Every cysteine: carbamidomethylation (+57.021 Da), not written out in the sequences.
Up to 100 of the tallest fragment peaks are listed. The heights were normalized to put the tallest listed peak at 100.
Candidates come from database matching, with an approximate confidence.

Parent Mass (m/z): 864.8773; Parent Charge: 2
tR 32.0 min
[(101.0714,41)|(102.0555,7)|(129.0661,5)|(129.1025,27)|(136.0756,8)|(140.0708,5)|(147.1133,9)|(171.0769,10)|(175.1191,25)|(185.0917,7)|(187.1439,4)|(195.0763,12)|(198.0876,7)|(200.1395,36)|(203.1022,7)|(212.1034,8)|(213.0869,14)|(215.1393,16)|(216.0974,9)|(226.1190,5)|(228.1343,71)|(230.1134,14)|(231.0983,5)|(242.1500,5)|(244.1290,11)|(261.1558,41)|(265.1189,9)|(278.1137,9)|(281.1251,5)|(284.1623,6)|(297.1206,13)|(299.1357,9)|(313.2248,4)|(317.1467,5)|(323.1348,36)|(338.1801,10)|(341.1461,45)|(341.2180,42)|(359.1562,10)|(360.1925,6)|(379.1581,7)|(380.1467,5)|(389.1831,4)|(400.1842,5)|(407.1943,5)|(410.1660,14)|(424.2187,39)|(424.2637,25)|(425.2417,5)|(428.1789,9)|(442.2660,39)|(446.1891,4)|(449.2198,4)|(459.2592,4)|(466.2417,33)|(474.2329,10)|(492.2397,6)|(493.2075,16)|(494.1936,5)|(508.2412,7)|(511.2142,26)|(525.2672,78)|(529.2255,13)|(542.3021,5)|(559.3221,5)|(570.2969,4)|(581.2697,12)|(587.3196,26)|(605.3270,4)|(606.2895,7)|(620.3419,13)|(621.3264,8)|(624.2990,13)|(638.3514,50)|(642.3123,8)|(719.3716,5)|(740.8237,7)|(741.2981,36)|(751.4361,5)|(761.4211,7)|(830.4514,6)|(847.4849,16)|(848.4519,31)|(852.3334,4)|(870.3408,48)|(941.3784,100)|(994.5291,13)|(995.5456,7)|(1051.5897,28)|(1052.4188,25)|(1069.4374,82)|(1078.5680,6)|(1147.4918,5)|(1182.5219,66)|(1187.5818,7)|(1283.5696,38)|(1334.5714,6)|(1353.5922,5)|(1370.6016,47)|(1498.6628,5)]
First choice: ETQSTLQAECDQYR (confidence 0.99)
Formula: C69H109N21O29S; Calculated monoisotopic mass: 1727.7421 Da; Intensity explained: 41%; Bond coverage: 12 of 13; Protein: Ribosome-binding protein 1 (RRBP1, Q9P2E9); Position in protein: 1119-1132
Fragment assignments:
- y1, 175.12
- y2, 338.18
- y3, 466.24
- y4, 581.27
- y5, 741.30
- y6, 870.34
- y7, 941.38
- y8, 1069.44
- y9, 1182.52
- y10, 1283.57
- y11, 1370.60
- y12, 1498.66
- b2, 231.10
- b3, 359.16
- b4, 446.19
- y6-H2O, 852.33
- y8-NH3, 1052.42
- y12-H2O^2+, 740.82
- b2-H2O, 213.09
- b3-H2O, 341.15
- b4-H2O, 428.18
- b5-H2O, 529.23
- b6-H2O, 642.31
- a1, 102.06
- a2, 203.10
- internal TQS-H2O, 299.14
- internal TQS, 317.15
- immonium Q, 101.07
- immonium Y, 136.08

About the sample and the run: Species sampled: Homo sapiens. Experimental condition: material: liver tissue; method: LC-MS/MS, Q Exactive HF. Note that fragmentation was by HCD.